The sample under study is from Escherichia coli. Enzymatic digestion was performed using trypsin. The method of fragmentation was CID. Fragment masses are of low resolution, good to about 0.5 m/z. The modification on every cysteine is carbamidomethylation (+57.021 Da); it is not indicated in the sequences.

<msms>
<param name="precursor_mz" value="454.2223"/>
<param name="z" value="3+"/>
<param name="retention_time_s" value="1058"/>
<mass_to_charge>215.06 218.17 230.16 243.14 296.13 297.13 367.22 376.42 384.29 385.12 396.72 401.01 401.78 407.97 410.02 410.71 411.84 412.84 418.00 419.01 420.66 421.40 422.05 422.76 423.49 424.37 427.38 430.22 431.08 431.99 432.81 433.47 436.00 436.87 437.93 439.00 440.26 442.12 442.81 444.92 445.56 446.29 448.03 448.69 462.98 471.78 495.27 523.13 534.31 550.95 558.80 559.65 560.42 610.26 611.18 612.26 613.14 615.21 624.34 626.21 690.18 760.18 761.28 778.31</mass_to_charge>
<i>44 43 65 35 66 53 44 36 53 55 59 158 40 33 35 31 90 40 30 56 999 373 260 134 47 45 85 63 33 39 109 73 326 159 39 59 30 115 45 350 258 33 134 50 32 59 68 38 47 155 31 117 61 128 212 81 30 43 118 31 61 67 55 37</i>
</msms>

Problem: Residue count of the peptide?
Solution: 11 residues long.

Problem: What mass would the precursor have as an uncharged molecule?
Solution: Applying (m/z − 1.00728) × 3 yields 1359.645 Da.

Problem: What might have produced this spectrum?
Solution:
1) LEEHKDSVM(ox)TR: 85%
2) something unlisted: 15%

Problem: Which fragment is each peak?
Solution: 559.65 y9^2+, 624.34 y10^2+ +E, 243.14 b2 +LE, 420.66 b7^2+, 550.95 y9-H2O^2+

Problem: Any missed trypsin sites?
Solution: 1, on the C-terminal side of K5.

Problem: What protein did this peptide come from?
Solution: Dual-specificity RNA pseudouridine synthase RluA (rluA, Q8XA10), residues 39 to 49.

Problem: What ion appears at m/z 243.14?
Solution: The ion observed at m/z 243.14 is b2. It represents the first 2 residues (LE), charge 1+.